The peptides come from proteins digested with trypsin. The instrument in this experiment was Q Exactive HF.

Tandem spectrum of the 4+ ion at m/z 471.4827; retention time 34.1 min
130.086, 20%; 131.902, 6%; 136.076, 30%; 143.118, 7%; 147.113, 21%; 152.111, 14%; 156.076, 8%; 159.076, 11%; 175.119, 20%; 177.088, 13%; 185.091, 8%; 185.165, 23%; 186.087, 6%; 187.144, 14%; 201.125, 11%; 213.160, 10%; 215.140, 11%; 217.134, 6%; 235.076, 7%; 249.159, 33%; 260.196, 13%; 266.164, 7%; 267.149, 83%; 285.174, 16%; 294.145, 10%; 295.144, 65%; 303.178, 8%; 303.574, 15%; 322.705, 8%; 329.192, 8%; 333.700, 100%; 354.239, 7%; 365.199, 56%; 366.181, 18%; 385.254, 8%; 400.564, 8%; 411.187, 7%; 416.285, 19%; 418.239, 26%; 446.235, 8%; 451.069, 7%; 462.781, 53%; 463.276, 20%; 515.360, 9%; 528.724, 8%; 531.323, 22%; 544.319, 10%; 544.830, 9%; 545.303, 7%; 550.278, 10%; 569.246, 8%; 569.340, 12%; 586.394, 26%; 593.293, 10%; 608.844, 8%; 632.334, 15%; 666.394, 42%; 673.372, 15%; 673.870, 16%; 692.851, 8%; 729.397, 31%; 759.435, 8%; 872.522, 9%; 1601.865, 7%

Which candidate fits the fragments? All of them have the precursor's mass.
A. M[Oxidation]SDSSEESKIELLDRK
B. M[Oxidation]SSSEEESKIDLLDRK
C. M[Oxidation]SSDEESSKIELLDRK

Answer: B
The b and y ion matches total 8 for A, 13 for B and 8 for C.

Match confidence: 99%
Annotation: 147.11 [y1 +K], 152.11 [y2++ +R], 418.24 [y3 +D], 531.32 [y4 +L], 266.16 [y4++], 322.71 [y5++ +L], 759.44 [y6 +D], 872.52 [y7 +I], 544.32 [y9++ +SK], 608.84 [y10++ +E], 673.37 [y11++ +E], 550.28 [y14+++ +SSE], 235.08 [b2 +M[Oxidation]S], 130.09 [y1-NH3], 673.87 [y11++ iso1]